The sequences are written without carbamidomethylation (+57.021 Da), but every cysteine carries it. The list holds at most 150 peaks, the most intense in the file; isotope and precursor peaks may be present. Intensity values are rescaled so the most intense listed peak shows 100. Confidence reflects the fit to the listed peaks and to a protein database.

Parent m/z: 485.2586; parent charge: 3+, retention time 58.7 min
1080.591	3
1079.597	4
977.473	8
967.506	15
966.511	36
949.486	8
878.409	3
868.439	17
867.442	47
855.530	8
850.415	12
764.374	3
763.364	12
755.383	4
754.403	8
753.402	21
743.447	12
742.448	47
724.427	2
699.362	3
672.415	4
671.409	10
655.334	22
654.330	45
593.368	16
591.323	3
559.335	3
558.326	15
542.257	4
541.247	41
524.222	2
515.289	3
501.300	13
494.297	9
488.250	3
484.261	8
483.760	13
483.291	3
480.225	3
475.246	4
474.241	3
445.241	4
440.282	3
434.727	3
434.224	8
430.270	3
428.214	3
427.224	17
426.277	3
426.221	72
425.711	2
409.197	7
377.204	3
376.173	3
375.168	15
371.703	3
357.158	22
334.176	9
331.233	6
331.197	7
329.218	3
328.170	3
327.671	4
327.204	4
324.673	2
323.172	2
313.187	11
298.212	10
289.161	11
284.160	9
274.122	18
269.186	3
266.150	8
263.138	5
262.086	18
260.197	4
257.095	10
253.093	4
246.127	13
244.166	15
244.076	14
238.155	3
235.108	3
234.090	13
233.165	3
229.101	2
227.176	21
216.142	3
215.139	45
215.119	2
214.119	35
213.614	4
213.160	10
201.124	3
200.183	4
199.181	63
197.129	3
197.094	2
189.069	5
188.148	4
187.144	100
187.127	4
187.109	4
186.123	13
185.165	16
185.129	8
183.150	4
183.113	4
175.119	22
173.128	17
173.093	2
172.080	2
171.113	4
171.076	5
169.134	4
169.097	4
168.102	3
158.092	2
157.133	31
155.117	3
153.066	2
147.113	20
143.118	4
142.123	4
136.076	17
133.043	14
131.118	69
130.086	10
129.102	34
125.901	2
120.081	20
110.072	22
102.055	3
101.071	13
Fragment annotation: nothing assigned
Top candidate: not identified
Measured neutral mass: 1452.754 Da

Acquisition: Digestion protease: trypsin. Which instrument? Q Exactive.